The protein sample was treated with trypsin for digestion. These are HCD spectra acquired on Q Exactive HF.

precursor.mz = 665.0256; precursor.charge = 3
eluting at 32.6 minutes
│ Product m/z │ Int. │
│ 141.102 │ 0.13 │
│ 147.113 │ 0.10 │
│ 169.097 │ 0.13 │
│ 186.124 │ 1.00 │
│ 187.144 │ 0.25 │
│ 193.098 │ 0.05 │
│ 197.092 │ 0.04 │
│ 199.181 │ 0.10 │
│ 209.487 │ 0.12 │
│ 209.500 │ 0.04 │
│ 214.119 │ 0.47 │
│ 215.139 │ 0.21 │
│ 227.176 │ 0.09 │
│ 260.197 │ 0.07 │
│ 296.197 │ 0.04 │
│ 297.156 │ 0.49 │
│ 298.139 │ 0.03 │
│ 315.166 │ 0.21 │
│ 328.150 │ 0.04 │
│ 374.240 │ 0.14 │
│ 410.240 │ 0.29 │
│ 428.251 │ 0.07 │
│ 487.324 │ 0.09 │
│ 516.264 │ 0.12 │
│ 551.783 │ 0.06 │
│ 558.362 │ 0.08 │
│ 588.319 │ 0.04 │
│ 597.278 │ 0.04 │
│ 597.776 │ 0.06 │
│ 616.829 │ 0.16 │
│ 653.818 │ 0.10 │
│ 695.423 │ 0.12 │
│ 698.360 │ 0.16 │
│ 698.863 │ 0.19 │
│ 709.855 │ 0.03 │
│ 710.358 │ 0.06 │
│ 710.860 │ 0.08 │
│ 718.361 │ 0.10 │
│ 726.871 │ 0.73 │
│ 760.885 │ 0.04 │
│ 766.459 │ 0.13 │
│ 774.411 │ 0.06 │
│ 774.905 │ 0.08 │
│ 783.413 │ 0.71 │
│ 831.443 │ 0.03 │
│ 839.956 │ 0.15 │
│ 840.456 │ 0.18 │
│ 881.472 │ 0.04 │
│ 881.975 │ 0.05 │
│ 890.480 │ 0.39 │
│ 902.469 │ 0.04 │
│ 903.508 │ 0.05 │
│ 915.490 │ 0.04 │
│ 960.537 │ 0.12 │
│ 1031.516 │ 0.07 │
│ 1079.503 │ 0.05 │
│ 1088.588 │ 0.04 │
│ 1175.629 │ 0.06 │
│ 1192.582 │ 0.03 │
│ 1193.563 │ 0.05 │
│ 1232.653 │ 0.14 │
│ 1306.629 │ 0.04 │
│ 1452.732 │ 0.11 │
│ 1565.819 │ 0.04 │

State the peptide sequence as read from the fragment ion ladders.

The precursor, m/z 665.0256 with charge state 3+, has neutral mass 1992.055 Da.

With water plus a proton (19.018) as the starting point, the y ladder from the C-terminus reads:
y1 147.113: +128.095 = K
y2 260.197: +113.084 = L/I
y3 374.240: +114.043 = N
y4 487.324: +113.084 = L/I
y5 558.362: +71.038 = A
y6 695.423: +137.061 = H
y7 766.459: +71.036 = A
y8 903.508: +137.049 = H
y9 960.537: +57.029 = G
y10 1088.588: +128.051 = Q
y11 1175.629: +87.041 = S
y12 1232.653: +57.024 = G
y14 1452.732: +220.079 = tentatively G + Y, order unknown
y15 1565.819: +113.087 = L/I
Remaining mass between the last y ion and MH+: 427.24 = a stretch of undetermined residues

The b-ion series, read from the N-terminus, with a start of 1.007 (one proton):
b2 214.119: +213.112 = tentatively G + R, or N + V, order unknown
b3 315.166: +101.047 = T
b4 428.251: +113.085 = L/I

Reading, N- to C-terminus: <gap 213.112>TLL<gap 220.079>GSQGHAHALNLK (unresolved stretches are given as masses). Read L as L or I.

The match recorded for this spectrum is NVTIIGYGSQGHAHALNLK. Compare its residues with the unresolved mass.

- NV: calculated 213.111, observed 213.112
- GY: calculated 220.085, observed 220.079
Peptide mass: 1992.054 Da (calculated).

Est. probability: 99%
Interpreted peaks:
ion	m/z
y(1) +K	147.113
y(2) +L	260.197
y(3) +N	374.240
y(4) +L	487.324
y(5) +A	558.362
y(6) +H	695.423
y(7) +A	766.459
y(8) +H	903.508
y(9) +G	960.537
y(10) +Q	1088.588
y(11) +S	1175.629
y(11)(2+)	588.319
y(12) +G	1232.653
y(12)(2+)	616.829
y(13)(2+) +Y	698.360
y(14) +G	1452.732
y(14)(2+)	726.871
y(15) +I	1565.819
y(15)(2+)	783.413
y(16)(2+) +I	839.956
y(17)(2+) +T	890.480
b(2) +NV	214.119
b(3) +T	315.166
b(4) +I	428.251
b(14)(2+)	718.361
y(15)-H2O(2+)	774.411
y(15)-NH3(2+)	774.905
y(16)-NH3(2+)	831.443
y(17)-H2O(2+)	881.472
y(17)-NH3(2+)	881.975
b(2)-NH3	197.092
b(3)-H2O	297.156
b(3)-NH3	298.139
b(4)-H2O	410.240
a(2)	186.124
int. TI-CO	187.144
int. II-CO	199.181
int. TI	215.139
int. II	227.176
y(13)(2+)+i	698.863
y(16)(2+)+i	840.456